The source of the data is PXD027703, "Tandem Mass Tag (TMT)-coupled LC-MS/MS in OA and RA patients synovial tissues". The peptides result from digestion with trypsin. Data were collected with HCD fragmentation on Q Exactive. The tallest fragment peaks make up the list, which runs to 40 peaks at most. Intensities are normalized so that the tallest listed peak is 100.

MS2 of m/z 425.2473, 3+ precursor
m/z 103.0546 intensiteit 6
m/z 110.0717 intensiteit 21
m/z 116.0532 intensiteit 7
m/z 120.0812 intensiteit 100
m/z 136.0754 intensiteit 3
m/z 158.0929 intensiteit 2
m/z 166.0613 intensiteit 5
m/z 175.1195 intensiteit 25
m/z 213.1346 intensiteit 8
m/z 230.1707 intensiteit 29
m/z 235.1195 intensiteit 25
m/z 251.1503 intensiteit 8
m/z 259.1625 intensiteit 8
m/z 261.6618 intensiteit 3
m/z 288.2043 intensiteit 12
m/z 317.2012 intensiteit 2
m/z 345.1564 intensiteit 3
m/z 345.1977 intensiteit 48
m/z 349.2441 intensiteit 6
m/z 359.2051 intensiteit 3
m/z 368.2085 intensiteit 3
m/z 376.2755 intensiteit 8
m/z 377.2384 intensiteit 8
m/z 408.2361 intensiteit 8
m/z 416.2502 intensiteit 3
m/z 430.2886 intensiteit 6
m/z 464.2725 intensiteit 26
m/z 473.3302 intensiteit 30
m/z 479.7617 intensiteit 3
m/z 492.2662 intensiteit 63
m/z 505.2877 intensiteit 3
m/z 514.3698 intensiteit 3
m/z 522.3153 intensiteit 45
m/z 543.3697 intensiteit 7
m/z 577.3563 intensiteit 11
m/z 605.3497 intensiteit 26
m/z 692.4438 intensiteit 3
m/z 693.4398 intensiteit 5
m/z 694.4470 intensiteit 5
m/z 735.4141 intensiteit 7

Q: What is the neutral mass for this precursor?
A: Using (m/z − 1.00728) × 3, the mass is 1272.720 Da.

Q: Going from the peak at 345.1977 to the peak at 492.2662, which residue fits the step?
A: Observed 147.0685, residue mass 147.0684, matched to phenylalanine (F).

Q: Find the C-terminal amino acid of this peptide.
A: It is arginine (R).

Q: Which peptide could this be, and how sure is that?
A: [+229.1629]-DFLFPHLR
Reliability: firm
Other contenders: nothing close

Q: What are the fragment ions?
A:
- 110.07: immonium H
- 120.08: immonium F
- 158.09: y1-NH3
- 175.12: y1
- 213.13: y3^2
- 230.17: tag ion
- 235.12: int(PH)
- 251.15: int(HL)
- 261.66: y4^2
- 288.20: y2
- 317.20: a1
- 345.20: b1
- 408.24: y3-NH3
- 464.27: a2
- 492.27: b2
- 505.29: y4-NH3
- 522.32: y4
- 577.36: a3
- 605.35: b3

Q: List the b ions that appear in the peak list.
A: b1, b2 and b3.

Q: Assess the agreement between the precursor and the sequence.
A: Against the calculated m/z of 425.2467, the error is +1.5 ppm.

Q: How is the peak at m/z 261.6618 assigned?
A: That's y4^2 at m/z 261.6618, in other words the last 4 residues (PHLR), charge 2+.